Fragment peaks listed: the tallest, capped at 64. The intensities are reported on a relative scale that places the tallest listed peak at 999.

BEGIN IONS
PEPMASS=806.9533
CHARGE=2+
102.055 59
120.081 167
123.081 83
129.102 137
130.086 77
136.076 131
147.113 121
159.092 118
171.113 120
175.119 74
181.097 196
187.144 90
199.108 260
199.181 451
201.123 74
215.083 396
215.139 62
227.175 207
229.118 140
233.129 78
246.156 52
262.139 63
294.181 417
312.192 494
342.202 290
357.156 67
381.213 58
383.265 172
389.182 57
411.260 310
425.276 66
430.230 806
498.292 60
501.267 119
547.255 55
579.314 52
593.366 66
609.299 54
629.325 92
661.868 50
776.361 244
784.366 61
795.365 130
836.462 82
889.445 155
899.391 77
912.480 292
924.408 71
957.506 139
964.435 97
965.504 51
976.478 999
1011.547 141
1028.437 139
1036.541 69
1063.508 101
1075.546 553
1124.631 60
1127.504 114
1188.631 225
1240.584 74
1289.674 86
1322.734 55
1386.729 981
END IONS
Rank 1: LIPTLVSIM[Oxidation]QAPADK (99%)
Chemical formula: C72H125N17O22S | Monoisotopic mass: 1611.8906 Da | Precursor error: +0.9 ppm | Matched intensity: 71% | Backbone bonds with an ion: 12 of 14 | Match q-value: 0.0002 | Order taken from the database: P12-A13
Labelled peaks: 129.10 (y1-H2O+), 130.09 (y1-NH3+), 147.11 (y1+), 171.11 (internal PT-CO), 181.10 (internal PT-H2O), 187.14 (internal TL-CO), 199.11 (internal PT), 199.18 (a2+), 201.12 (internal SI), 215.14 (internal TL), 227.18 (b2+), 262.14 (y2+), 294.18 (internal IPT-H2O), 312.19 (internal IPT), 389.18 (internal IM[Oxidation]Q), 411.26 (internal PTLV), 425.28 (b4+), 430.23 (y4+), 498.29 (internal PTLVS), 501.27 (y5+), 629.33 (y6+), 776.36 (y7+), 889.45 (y8+), 912.48 (y9-CH4SO+), 976.48 (y9+), 1011.55 (y10-CH4SO+), 1075.55 (y10+), 1124.63 (y11-CH4SO+), 1188.63 (y11+), 1289.67 (y12+), 1322.73 (y13-CH4SO+), 1386.73 (y13+)

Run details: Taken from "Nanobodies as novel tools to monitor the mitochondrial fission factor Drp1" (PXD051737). The material is from Homo sapiens. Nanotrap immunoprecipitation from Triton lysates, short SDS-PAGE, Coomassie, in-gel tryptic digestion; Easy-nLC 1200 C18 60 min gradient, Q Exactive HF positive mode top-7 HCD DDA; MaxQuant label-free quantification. The digestion used trypsin. Acquired on Q Exactive HF. Note that fragments of known charge are reported as if singly charged.